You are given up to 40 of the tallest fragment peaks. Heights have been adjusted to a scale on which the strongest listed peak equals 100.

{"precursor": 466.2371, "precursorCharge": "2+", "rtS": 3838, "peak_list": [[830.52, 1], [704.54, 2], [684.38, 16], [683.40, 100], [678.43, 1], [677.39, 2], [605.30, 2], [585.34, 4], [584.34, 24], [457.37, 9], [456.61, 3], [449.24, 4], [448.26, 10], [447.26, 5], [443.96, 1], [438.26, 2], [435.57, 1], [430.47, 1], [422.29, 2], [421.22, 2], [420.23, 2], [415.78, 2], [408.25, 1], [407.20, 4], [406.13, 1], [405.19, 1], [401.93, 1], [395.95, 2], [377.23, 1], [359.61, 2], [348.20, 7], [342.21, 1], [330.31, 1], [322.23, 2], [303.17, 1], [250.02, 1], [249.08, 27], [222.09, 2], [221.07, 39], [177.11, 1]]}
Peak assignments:
m/z 322.23: y2 +FR
m/z 584.34: y4 +DF
m/z 683.40: y5 +V
m/z 415.78: y6(2+) +F
m/z 249.08: b2 +TF
m/z 348.20: b3 +V
m/z 221.07: a2
m/z 457.37: prec-H2O(2+)
m/z 585.34: y4 iso1
m/z 684.38: y5 iso1
Rank 1: TFVDFFR
Probability: 98%
Modifications: none | Molecular formula: C46H62N10O11 | Monoisotopic mass: 930.4600 Da | Precursor mass error: -0.3 ppm | Intensity explained: 79% | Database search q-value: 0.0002 | Order not shown by the fragments: D4-F5, F6-R7

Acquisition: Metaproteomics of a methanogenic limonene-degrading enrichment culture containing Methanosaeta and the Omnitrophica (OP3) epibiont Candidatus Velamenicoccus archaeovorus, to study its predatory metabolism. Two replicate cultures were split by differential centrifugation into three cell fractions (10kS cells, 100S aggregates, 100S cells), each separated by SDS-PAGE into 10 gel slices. Experimental condition: run type: fraction series; organism: Methanosaeta and Candidatus Velamenicoccus archaeovorus (enrichment culture); material: cells; medium: methanogenic medium with limonene as carbon source; extract: 10 000 S pellet (10kS cells); fraction: gel slice 02. The protease here was trypsin. Spectra from LTQ Orbitrap Velos, fragmentation method CID. The fragment scans are low resolution (about ±0.5 m/z).